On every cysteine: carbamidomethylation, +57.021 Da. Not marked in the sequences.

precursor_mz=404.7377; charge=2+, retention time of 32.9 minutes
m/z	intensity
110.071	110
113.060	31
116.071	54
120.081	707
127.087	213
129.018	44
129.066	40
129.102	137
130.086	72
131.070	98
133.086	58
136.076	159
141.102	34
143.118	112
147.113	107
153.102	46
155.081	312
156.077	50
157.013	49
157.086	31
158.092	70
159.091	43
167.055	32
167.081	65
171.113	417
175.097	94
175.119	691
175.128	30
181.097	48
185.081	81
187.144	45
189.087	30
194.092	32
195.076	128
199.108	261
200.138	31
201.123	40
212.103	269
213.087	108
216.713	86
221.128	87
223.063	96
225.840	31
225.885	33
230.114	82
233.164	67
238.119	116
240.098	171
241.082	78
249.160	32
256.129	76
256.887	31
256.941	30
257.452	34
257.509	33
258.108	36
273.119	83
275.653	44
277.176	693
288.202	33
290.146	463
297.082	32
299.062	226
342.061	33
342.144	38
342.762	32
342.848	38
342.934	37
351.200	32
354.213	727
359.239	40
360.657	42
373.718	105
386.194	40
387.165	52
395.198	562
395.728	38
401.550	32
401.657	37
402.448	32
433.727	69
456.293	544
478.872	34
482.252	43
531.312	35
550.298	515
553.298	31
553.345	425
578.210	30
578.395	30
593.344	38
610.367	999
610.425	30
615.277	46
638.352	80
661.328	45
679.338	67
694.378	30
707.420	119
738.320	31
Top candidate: TPGPPALR
Confidence: 0.99
Alternative assignments: -
Modified residues: none
Elemental formula: C36H61N11O10
Theoretical neutral mass: 807.4603 Da
Precursor error: +0.7 ppm
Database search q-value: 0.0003
From protein: Cytoskeleton-associated protein and related proteins (A0A0F7SIV1)
Species: Phaffia rhodozyma
Precursor neutral mass: 807.461 Da
Fragment ions:
y6	610.367
y7(2+)	354.213
y5(2+)	277.176
y1	175.119
y4	456.293
y5	553.345
a2	171.113
internal PG	155.081
b2	199.108
internal PG-28	127.087
y7	707.420
b3-18	238.119
b3	256.129
y1-17	158.092
b2-18	181.097
y3	359.239
y6-17	593.344
parent-18(2+)	395.728
y2	288.202

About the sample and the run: Organism: Phaffia rhodozyma. The sample: strain: CBS 6938; genotype: wild type; material: cells; time: 12 h culture; extract: K-ε-GG ubiquitin remnant peptide enrichment. The digest was prepared with trypsin. Fragment spectra were generated by HCD and measured on Q Exactive HF-X.